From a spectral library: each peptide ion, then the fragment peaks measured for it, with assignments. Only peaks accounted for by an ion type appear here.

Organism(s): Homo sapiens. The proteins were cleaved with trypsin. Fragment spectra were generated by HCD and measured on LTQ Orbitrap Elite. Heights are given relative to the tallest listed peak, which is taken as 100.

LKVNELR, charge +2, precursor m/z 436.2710
m/z=101.11 | y=1 | ann=imm. K
m/z=158.09 | y=1 | ann=y1-NH3
m/z=175.12 | y=9 | ann=y1
m/z=214.12 | y=1 | ann=VN internal
m/z=225.16 | y=3 | ann=b2-NH3
m/z=242.19 | y=10 | ann=b2
m/z=244.09 | y=2 | ann=NE internal
m/z=271.18 | y=1 | ann=y2-NH3
m/z=288.20 | y=13 | ann=y2
m/z=341.25 | y=3 | ann=b3
m/z=343.16 | y=3 | ann=VNE internal
m/z=371.22 | y=7 | ann=y6-NH3(2+)
m/z=379.73 | y=29 | ann=y6(2+)
m/z=417.25 | y=3 | ann=y3
m/z=427.76 | y=1 | ann=precursor-NH3(2+)
m/z=514.26 | y=3 | ann=y4-NH3
m/z=531.29 | y=35 | ann=y4
m/z=613.33 | y=3 | ann=y5-NH3
m/z=630.36 | y=100 | ann=y5
m/z=741.42 | y=2 | ann=y6-NH3
m/z=758.45 | y=19 | ann=y6
P(correct): 0.90

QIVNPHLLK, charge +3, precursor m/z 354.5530
m/z=101.07 | y=13 | ann=a1
m/z=110.07 | y=45 | ann=imm. H
m/z=129.10 | y=70 | ann=y1-H2O
m/z=130.09 | y=55 | ann=y1-NH3
m/z=147.11 | y=61 | ann=y1
m/z=186.12 | y=21 | ann=VN-CO internal
m/z=214.12 | y=35 | ann=VN internal
m/z=214.16 | y=28 | ann=a2
m/z=223.16 | y=14 | ann=HL-CO internal
m/z=224.14 | y=16 | ann=b2-H2O
m/z=235.12 | y=69 | ann=PH internal
m/z=251.15 | y=30 | ann=HL internal
m/z=255.67 | y=26 | ann=y4(2+)
m/z=260.20 | y=21 | ann=y2
m/z=304.20 | y=63 | ann=y5(2+)
m/z=336.19 | y=40 | ann=b6-H2O(2+)
m/z=348.20 | y=26 | ann=PHL internal
m/z=348.55 | y=39 | ann=precursor-H2O(3+)
m/z=352.71 | y=19 | ann=y6-NH3(2+)
m/z=361.22 | y=24 | ann=y6(2+)
m/z=373.28 | y=29 | ann=y3
m/z=392.73 | y=16 | ann=b7-H2O(2+)
m/z=437.25 | y=49 | ann=b4-H2O
m/z=461.29 | y=17 | ann=PHLL internal
m/z=510.34 | y=49 | ann=y4
m/z=534.30 | y=14 | ann=b5-H2O
m/z=607.40 | y=100 | ann=y5
m/z=721.43 | y=26 | ann=y6
P(correct): 0.99

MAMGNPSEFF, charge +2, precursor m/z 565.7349
m/z=102.05 | y=5 | ann=imm. E
m/z=104.05 | y=9 | ann=imm. M
m/z=120.08 | y=100 | ann=imm. F
m/z=166.09 | y=32 | ann=y1
m/z=167.08 | y=4 | ann=PS-H2O internal
m/z=175.09 | y=11 | ann=a2
m/z=185.09 | y=5 | ann=PS internal
m/z=203.09 | y=10 | ann=b2
m/z=249.12 | y=4 | ann=EF-CO internal
m/z=277.12 | y=2 | ann=EF internal
m/z=296.13 | y=8 | ann=PSE-H2O internal
m/z=303.11 | y=7 | ann=MGN internal
m/z=313.15 | y=16 | ann=y2
m/z=314.14 | y=10 | ann=PSE internal
m/z=374.15 | y=5 | ann=AMGN internal
m/z=461.20 | y=5 | ann=PSEF internal
m/z=488.17 | y=4 | ann=b5-NH3
m/z=505.19 | y=8 | ann=b5
m/z=626.28 | y=5 | ann=y5
m/z=671.27 | y=2 | ann=b7-H2O
m/z=800.30 | y=4 | ann=b8-H2O
m/z=818.32 | y=8 | ann=b8
m/z=947.37 | y=2 | ann=b9-H2O
m/z=948.36 | y=2 | ann=b9-NH3
m/z=965.39 | y=9 | ann=b9
P(correct): 0.99